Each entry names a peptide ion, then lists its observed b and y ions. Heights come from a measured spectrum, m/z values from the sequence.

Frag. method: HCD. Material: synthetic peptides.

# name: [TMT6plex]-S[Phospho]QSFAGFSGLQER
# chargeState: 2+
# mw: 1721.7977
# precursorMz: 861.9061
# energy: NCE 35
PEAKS
175.119 [100%] y1
893.448 [55%] y8
397.169 [49%] b1
964.485 [48%] y9
1198.585 [38%] y11
1111.553 [30%] y10
689.358 [26%] y6
1326.644 [26%] y12
602.326 [18%] y5
304.162 [17%] y2
432.220 [14%] y3
836.426 [12%] y7
887.386 [12%] b6
545.304 [8%] y4
830.365 [7%] b5
1419.651 [6%] b11
1034.455 [5%] b7
1291.592 [5%] b10
525.227 [3%] b2
612.259 [3%] b3

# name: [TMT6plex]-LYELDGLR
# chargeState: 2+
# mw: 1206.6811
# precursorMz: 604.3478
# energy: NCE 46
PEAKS
345.224 [100%] y3
175.119 [78%] y1
635.360 [44%] b3
343.254 [39%] b1
506.318 [28%] b2
863.471 [17%] b5
573.336 [8%] y5
748.444 [7%] b4
920.493 [7%] b6
865.441 [6%] y7
288.203 [3%] y2
460.251 [3%] y4
702.378 [3%] y6

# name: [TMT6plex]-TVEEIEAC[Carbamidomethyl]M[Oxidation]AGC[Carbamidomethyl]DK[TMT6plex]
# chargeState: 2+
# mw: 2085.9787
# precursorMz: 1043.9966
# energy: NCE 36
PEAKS
376.276 [100%] y1
688.371 [90%] b4
930.498 [60%] b6
331.218 [53%] b1
559.329 [51%] b3
801.456 [42%] b5
708.355 [39%] y4
1001.535 [37%] b7
430.286 [36%] b2
779.392 [26%] y5
1161.566 [20%] b8
651.333 [13%] y3
491.303 [12%] y2
1157.495 [5%] y8
1286.538 [4%] y9
1308.601 [4%] b9

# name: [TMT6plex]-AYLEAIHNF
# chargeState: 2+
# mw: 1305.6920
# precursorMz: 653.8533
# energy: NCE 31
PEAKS
777.434 [100%] b5
890.518 [95%] b6
706.397 [35%] b4
417.188 [25%] y3
514.292 [21%] b7++
571.314 [15%] b8++
280.129 [10%] y2
464.271 [8%] b2
577.355 [8%] b3
166.086 [6%] y1
1027.577 [3%] b7
301.207 [2%] b1

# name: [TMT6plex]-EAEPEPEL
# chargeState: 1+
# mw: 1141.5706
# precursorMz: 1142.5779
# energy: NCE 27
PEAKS
559.292 [100%] b3
785.388 [68%] b5
358.197 [20%] y3
1011.483 [14%] b7
359.213 [13%] b1
584.293 [13%] y5
430.250 [12%] b2
656.345 [5%] b4
784.372 [2%] y7
882.441 [2%] b6
713.335 [1%] y6

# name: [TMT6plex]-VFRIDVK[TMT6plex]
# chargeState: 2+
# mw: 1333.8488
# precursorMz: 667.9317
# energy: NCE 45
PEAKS
860.519 [100%] b5
329.239 [87%] b1
475.344 [73%] y2
590.371 [67%] y3
376.276 [58%] y1
632.408 [34%] b3
476.307 [28%] b2
703.455 [16%] y4
430.763 [15%] b5++
959.588 [11%] b6
745.492 [9%] b4
1006.625 [5%] y6
503.816 [3%] y6++

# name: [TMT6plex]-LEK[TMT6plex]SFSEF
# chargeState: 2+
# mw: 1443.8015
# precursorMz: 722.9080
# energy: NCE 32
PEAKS
640.369 [100%] b7++
575.847 [45%] b6++
532.331 [39%] b5++
472.297 [24%] b2
343.254 [22%] b1
458.797 [22%] b4++
1102.562 [13%] y7
973.519 [11%] y6
166.086 [3%] y1
829.555 [2%] b3
916.587 [2%] b4
382.161 [1%] y3
1150.687 [1%] b6

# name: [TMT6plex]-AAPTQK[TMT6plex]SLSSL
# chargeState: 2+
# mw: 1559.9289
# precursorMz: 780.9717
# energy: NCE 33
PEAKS
372.244 [100%] b2
301.207 [61%] b1
628.392 [51%] b8++
671.908 [50%] b9++
715.424 [34%] b10++
1189.699 [31%] y9
571.850 [29%] b7++
528.334 [24%] b6++
1260.736 [12%] y10
595.353 [8%] y9++
630.872 [7%] y10++
863.540 [6%] y6
698.403 [5%] b5
570.345 [4%] b4
469.297 [3%] b3
991.599 [3%] y7
219.134 [2%] y2
1092.646 [2%] y8
306.166 [1%] y3

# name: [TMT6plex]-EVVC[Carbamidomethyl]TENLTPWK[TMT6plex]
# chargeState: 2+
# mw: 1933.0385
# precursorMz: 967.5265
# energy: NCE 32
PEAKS
659.408 [100%] y3
458.281 [34%] b2
376.276 [33%] y1
557.350 [28%] b3
1275.645 [28%] b9
359.213 [27%] b1
1061.513 [24%] b7
760.456 [23%] y4
1174.598 [22%] b8
717.380 [14%] b4
947.471 [13%] b6
1377.703 [13%] y9
818.428 [9%] b5
987.582 [9%] y6
1476.772 [8%] y10
562.355 [6%] y2
873.540 [6%] y5
1217.673 [6%] y8
1116.625 [5%] y7
1575.840 [5%] y11
1558.777 [2%] b11